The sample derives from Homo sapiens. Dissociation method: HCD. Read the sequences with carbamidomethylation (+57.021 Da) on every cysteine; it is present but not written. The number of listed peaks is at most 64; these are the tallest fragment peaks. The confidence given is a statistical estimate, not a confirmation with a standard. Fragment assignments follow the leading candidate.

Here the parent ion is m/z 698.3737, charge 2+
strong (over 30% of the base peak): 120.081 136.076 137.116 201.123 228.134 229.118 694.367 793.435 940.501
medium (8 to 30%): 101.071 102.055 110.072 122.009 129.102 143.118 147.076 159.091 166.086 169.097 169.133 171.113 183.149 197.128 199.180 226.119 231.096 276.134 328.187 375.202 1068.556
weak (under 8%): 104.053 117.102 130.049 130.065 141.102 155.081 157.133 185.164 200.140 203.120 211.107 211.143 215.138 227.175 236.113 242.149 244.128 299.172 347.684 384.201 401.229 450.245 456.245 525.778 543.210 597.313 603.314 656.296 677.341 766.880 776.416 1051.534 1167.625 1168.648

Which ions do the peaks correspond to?
101.071  imm Q
120.081  imm F
166.086  y1
169.133  internal VP-CO
197.128  internal VP
200.140  internal VQ-CO
201.123  a2
211.107  b2-H2O
228.134  internal VQ
229.118  b2
276.134  y2-H2O
328.187  b3
347.684  y5²⁺
375.202  internal VQF
401.229  internal PFR
450.245  y3
456.245  b4
597.313  y4
603.314  b5
677.341  y5-NH3
694.367  y5
776.416  y6-NH3
793.435  y6
940.501  y7
1051.534  y8-NH3
1068.556  y8
1167.625  y9

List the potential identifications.
DIVQFVPFRQF
Reliability: 99%

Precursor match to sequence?
Taking 698.3746 as the calculated m/z, the error equals -1.3 ppm.

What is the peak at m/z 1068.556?
The m/z 1068.556 peak is y8, meaning the last 8 residues (QFVPFRQF), charge 1+.

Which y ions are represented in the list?
y1, y3, y4, y5, y6, y7, y8 and y9.

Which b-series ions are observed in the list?
b2, b3, b4 and b5.